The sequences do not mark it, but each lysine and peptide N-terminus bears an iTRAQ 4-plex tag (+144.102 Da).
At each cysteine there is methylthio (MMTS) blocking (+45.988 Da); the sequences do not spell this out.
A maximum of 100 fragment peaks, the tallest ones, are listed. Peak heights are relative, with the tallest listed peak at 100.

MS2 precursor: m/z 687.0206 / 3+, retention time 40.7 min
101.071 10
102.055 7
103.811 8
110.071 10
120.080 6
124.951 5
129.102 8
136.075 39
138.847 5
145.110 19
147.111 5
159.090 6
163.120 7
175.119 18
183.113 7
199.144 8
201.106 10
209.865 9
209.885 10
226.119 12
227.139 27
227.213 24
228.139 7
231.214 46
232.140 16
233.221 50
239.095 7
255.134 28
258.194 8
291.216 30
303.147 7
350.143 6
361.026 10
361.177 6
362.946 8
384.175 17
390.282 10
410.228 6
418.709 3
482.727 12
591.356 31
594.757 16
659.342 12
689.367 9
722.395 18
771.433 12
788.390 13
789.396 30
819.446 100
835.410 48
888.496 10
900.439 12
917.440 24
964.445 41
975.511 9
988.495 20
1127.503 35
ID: IAGSTNM(ox)EYLPMGGSVK
How sure: 99%
Close rivals: none
PTMs: oxidation on M7; Molecular formula: C83[13C]6H147N21[15N]2O28S2; Calculated monoisotopic mass: 2058.0369 Da; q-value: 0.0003; Observed mass: 2058.040 Da; Residues whose order the peaks leave open: A2-M7, G13-S15
Peaks accounted for:
102.055 → immonium E
136.075 → immonium Y
145.110 → tag ion
258.194 → b1
291.216 → y1
390.282 → y2
410.228 → y7²⁺
591.356 → y5
722.395 → y6
819.446 → y7
835.410 → b7
964.445 → b8
1127.503 → b9

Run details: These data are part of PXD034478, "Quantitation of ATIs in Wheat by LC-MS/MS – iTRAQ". The study covers Triticum aestivum and Triticum turgidum subsp. durum. Conditions of this sample: material: wholemeal flour (grain); extract: total extractable protein (50% 1-propanol, Tris-HCl, DTT), tryptic peptides; itraq mix: control cultivar (114, 116) and ATI-silenced line (115, 117). Protease: trypsin. Instrument | Q Exactive HF.